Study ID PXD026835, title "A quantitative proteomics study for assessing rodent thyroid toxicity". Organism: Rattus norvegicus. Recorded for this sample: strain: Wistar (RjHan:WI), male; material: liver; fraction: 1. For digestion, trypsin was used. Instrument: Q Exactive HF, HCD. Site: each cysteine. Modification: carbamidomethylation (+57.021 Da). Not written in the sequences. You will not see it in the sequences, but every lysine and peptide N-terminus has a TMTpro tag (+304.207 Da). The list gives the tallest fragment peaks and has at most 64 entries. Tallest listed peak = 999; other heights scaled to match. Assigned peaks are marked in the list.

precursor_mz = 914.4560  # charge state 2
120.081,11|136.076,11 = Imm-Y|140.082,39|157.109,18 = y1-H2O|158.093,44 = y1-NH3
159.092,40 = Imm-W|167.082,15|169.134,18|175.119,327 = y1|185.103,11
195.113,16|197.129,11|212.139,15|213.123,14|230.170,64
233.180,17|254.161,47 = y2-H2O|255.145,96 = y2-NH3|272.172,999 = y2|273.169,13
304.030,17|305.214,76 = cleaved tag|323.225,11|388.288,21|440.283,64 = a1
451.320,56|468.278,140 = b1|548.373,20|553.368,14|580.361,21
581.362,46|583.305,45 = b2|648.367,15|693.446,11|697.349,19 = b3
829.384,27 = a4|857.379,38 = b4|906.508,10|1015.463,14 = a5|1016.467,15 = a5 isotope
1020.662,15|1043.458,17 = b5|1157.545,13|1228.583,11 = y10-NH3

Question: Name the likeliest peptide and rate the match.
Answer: YDNCWLALTDPR (very strong, 99%)

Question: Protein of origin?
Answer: Phosphoenolpyruvate carboxykinase, cytosolic [GTP] (Pck1, P07379), residues 72 to 83.

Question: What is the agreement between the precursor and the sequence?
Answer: +1.6 ppm, based on a calculated m/z of 914.4546.

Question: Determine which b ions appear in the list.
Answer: b1, b2, b3, b4 and b5.

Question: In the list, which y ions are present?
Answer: y1 and y2.